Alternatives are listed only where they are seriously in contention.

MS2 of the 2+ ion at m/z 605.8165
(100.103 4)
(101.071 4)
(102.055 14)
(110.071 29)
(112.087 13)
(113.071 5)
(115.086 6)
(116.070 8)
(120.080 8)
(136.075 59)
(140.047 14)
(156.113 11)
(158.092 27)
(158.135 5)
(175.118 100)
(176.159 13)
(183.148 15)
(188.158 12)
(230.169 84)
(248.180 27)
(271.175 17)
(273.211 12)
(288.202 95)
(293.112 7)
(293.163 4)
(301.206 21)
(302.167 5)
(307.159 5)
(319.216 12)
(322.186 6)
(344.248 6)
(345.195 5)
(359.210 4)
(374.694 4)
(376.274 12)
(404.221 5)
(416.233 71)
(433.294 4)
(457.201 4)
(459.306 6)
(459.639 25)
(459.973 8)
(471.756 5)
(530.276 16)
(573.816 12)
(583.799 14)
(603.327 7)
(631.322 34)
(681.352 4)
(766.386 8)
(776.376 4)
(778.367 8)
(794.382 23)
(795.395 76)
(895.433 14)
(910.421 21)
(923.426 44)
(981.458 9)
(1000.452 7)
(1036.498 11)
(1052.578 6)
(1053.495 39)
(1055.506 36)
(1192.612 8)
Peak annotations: 102.055 E immonium; 112.087 R-17 immonium; 136.075 Y immonium; 158.092 y1-17; 175.118 y1; 230.169 tag ion; 271.175 y2-17; 273.211 a1; 288.202 y2; 293.112 internal-YE; 301.206 b1; 416.233 b2; 530.276 b3; 603.327 a4; 631.322 b4; 681.352 y5; 766.386 a5; 776.376 b5-18; 778.367 y6-17; 794.382 b5; 795.395 y6; 895.433 a6; 910.421 y7; 923.426 b6
Candidates, best first:
* [TMT6plex]-ADNTYELR: confident, 99%
Modified residues: a TMT 6/10/11-plex tag on the N-terminus
Elemental formula: C49[13C]4H84N13[15N]O18
Theoretical neutral mass: 1209.6193 Da
Explained intensity: 65%
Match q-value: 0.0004

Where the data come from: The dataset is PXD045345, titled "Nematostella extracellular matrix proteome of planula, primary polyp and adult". The sample was obtained from Nematostella vectensis. enzyme=trypsin. The instrument in this experiment was Q Exactive.